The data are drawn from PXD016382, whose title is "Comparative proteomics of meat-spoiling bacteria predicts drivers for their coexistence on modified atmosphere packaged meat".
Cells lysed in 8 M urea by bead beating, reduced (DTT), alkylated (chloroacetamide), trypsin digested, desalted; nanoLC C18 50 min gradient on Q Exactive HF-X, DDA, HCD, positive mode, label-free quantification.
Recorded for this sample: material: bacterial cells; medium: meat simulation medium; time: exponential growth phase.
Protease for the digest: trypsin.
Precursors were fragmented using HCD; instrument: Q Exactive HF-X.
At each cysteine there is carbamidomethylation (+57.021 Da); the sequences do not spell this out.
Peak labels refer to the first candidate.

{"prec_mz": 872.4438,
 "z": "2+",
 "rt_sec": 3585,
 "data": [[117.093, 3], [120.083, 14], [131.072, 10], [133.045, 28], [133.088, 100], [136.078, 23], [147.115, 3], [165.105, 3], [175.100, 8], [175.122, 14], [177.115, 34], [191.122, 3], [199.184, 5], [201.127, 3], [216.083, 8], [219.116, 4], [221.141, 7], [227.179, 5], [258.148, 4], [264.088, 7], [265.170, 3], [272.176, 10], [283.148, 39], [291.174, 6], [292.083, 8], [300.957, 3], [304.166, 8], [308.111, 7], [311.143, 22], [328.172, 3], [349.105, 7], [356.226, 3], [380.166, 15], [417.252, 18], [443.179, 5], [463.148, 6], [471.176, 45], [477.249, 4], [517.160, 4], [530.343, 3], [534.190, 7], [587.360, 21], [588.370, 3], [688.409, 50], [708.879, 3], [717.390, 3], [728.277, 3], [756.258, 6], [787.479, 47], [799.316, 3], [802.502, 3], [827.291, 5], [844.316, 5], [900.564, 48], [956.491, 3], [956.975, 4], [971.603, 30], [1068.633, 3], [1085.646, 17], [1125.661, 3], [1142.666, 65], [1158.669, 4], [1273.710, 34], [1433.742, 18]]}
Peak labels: {"175.122": "y1", "304.166": "y2", "417.252": "y3", "587.360": "y5", "688.409": "y6", "787.479": "y7", "900.564": "y8", "971.603": "y9", "1085.646": "y10", "1142.666": "y11", "1273.710": "y12", "1433.742": "y13", "311.143": "b2", "471.176": "b3", "844.316": "b7", "756.258": "b6-17", "827.291": "b7-17", "283.148": "a2", "443.179": "a3", "199.184": "internal II-28", "201.127": "internal VT", "227.179": "internal II", "258.148": "internal VTG", "264.088": "internal CM-28", "292.083": "internal CM", "308.111": "internal FC", "349.105": "internal CMG", "356.226": "internal IIE", "463.148": "internal CMGN", "120.083": "imm. F", "133.045": "imm. C(cam)", "136.078": "imm. Y"}
Peptide candidates:
1) YFCMGNALVTGIIER, 0.99
Elemental formula: C77H122N20O22S2
Explained intensity: 69%
Bond coverage: 12 of 14
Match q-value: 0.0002
Residues the ladder does not order: Y1-F2, G11-I12